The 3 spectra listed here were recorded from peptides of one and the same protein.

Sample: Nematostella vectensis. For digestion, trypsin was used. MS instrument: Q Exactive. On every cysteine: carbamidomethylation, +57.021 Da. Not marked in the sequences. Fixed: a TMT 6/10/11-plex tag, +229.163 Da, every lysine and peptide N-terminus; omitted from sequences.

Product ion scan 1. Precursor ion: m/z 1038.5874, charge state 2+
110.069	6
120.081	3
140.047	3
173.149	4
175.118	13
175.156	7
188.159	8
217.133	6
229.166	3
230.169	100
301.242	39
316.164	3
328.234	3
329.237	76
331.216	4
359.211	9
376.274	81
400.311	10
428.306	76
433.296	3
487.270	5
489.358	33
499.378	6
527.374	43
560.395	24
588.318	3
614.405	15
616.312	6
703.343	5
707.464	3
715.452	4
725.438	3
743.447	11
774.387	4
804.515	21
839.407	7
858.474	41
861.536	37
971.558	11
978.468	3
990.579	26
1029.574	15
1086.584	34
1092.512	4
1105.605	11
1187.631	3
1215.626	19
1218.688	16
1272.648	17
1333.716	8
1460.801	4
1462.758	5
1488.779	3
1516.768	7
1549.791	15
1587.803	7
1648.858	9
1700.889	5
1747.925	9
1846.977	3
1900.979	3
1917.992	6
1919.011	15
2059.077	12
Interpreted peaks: 376.274 (y1), 489.358 (y2), 560.395 (y3), 707.464 (y4), 804.515 (y5), 861.536 (y6), 990.579 (y7), 1105.605 (y8), 1218.688 (y9), 1333.716 (y10), 1462.758 (y11), 1549.791 (y12), 1648.858 (y13), 1747.925 (y14), 329.237 (b1), 428.306 (b2), 527.374 (b3), 614.405 (b4), 743.447 (b5), 858.474 (b6), 971.558 (b7), 1086.584 (b8), 1215.626 (b9), 1272.648 (b10), 1516.768 (b12), 1587.803 (b13), 1700.889 (b14), 725.438 (b5-H2O), 301.242 (a1), 400.311 (a2), 499.378 (a3), 715.452 (a5), 1187.631 (a9), 1488.779 (a12), 1029.574 (parent-H2O²⁺), 316.164 (internal-PFA), 120.081 (imm(F)), 230.169 (cleaved tag)
Possible peptides:
1. VVVSEDLDEGPFAIK	secure, 99%

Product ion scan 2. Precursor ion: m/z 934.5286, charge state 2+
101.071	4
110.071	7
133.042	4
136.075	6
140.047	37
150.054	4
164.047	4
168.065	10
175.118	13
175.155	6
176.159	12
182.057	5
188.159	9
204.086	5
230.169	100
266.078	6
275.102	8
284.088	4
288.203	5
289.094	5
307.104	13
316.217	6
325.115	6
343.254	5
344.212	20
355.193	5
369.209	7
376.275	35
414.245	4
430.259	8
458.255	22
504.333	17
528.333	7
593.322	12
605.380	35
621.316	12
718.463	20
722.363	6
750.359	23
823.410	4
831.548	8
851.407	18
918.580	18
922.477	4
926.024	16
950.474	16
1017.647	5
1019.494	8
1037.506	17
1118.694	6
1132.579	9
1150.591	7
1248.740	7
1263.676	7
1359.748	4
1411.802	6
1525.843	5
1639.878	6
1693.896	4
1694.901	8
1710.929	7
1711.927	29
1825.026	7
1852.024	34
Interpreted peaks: 376.275 (y1), 504.333 (y2), 605.380 (y3), 718.463 (y4), 831.548 (y5), 918.580 (y6), 1017.647 (y7), 1118.694 (y8), 344.212 (b1), 458.255 (b2), 621.316 (b3), 750.359 (b4), 851.407 (b5), 950.474 (b6), 1037.506 (b7), 1150.591 (b8), 1263.676 (b9), 1019.494 (b7-H2O), 1132.579 (b8-H2O), 316.217 (a1), 430.259 (a2), 593.322 (a3), 722.363 (a4), 823.410 (a5), 922.477 (a6), 101.071 (imm(Q)), 136.075 (imm(Y)), 230.169 (cleaved tag)
Possible peptides:
1. NNYETVSIITQK	secure, 99%

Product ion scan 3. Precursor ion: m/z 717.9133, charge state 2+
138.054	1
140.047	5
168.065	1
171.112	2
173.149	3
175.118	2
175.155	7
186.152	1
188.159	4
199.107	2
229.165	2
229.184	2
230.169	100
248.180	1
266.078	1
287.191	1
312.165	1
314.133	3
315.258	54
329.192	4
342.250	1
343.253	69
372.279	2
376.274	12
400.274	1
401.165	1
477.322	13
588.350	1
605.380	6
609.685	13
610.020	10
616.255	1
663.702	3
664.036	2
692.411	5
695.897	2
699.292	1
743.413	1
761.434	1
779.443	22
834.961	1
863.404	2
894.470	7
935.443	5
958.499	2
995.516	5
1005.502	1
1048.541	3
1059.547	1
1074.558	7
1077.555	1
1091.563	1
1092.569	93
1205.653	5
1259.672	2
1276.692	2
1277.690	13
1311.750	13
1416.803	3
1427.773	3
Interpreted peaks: 376.274 (y1), 477.322 (y2), 605.380 (y3), 692.411 (y4), 779.443 (y5), 894.470 (y6), 995.516 (y7), 1092.569 (y8), 343.253 (b1), 743.413 (b5), 958.499 (b7), 1059.547 (b8), 588.350 (y3-NH3), 761.434 (y5-H2O), 1074.558 (y8-H2O), 315.258 (a1), 171.112 (internal-PT-CO), 199.107 (internal-PT), 314.133 (internal-PTD), 401.165 (internal-PTDS), 616.255 (internal-PTDSSQ), 230.169 (cleaved tag)
Possible peptides:
1. IPTDSSQTK	secure, 99%

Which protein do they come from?
Uncharacterized protein (NEMVEDRAFT_v1g241557, A7RYG4).

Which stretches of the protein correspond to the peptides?
IPTDSSQTK (59-67), NNYETVSIITQK (589-600), VVVSEDLDEGPFAIK (642-656).

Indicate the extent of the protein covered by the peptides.
The peptides include 36 of the 760 residues of the protein (5%).